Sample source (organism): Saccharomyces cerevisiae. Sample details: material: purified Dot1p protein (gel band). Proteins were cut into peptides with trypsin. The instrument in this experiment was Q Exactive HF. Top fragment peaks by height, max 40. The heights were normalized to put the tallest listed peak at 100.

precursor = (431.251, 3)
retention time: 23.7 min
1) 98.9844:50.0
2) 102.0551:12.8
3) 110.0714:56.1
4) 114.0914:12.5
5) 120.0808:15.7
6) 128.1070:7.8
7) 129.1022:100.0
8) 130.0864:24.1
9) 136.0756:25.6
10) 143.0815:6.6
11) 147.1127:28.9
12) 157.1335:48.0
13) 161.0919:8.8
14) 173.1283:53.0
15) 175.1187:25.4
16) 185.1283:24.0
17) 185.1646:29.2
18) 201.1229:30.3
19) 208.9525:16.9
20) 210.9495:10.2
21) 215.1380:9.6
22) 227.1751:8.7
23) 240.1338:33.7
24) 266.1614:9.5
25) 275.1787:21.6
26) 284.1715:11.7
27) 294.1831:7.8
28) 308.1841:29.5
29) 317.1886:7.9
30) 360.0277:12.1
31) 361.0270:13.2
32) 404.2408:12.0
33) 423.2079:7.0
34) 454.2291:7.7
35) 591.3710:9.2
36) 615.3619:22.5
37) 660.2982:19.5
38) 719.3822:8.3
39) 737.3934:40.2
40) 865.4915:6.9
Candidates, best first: {"IAIEKPENLHK": "99%"}
Modified residues: none; Molecular formula: C58H98N16O17; Theoretical neutral mass: 1290.7296 Da; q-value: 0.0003; Source protein: BEM1-interacting protein 1 (BOI1, P38041); Taxon: Saccharomyces cerevisiae; Observed mass: 1290.731 Da; Stretches of unproven order: I1-A2, I3-E4, P6-L9
Ion assignments: y1-H2O = 129.1022; imm H = 110.0714; a2 = 157.1335; y6 = 737.3934; y1 = 147.1127; y1-NH3 = 130.0864; b2 = 185.1283; imm E = 102.0551; y2 = 284.1715; y2-H2O = 266.1614; y6-H2O = 719.3822; PENL internal = 454.2291; y7 = 865.4915